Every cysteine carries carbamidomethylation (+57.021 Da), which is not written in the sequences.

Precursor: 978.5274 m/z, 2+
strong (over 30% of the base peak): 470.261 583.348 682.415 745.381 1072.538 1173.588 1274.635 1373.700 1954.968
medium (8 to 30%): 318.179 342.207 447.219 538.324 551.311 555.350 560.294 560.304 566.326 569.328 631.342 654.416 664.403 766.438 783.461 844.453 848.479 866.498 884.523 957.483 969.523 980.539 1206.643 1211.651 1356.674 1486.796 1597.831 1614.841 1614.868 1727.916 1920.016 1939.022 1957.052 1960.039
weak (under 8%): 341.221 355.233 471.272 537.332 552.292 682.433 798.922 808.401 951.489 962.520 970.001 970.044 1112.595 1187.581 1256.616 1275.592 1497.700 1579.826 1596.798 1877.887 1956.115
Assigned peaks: 318.179 y3+ | 447.219 y4+ | 560.304 y5+ | 631.342 y6+ | 745.381 y7+ | 844.453 y8+ | 1072.538 y10+ | 1173.588 y11+ | 1274.635 y12+ | 1373.700 y13+ | 1486.796 y14+ | 1614.841 y15+ | 1727.916 y16+ | 342.207 b3+ | 470.261 b4+ | 583.348 b5+ | 682.415 b6+ | 783.461 b7+ | 1112.595 b10+ | 1211.651 b11+ | 1256.616 y12-H2O+ | 1356.674 y13-NH3+ | 1597.831 y15-NH3+ | 798.922 y15-H2O++ | 566.326 b5-NH3+ | 664.403 b6-H2O+ | 766.438 b7-NH3+ | 866.498 b8-H2O+ | 980.539 b9-H2O+ | 555.350 a5+ | 654.416 a6+ | 969.523 prec-H2O++ | 970.001 prec-NH3++ | 341.221 internal QLV | 355.233 internal LLQ
Peptide matches:
  DLLQLVTTNNVNALENGK: 0.99
Formula: C83H142N24O30 | Precursor error: +4.0 ppm | Bonds covered: 13 of 17 | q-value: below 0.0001 | Taxon: Chryseobacterium nematophagum | Measured neutral mass: 1955.040 Da

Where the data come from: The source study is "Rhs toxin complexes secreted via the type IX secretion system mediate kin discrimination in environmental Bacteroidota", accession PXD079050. The sample originates from Chryseobacterium nematophagum. Conditions of this sample: material: culture supernatant (secreted proteins); time: overnight culture; extract: TCA precipitation. Digestion of the proteins employed trypsin. Data were collected on timsTOF HT.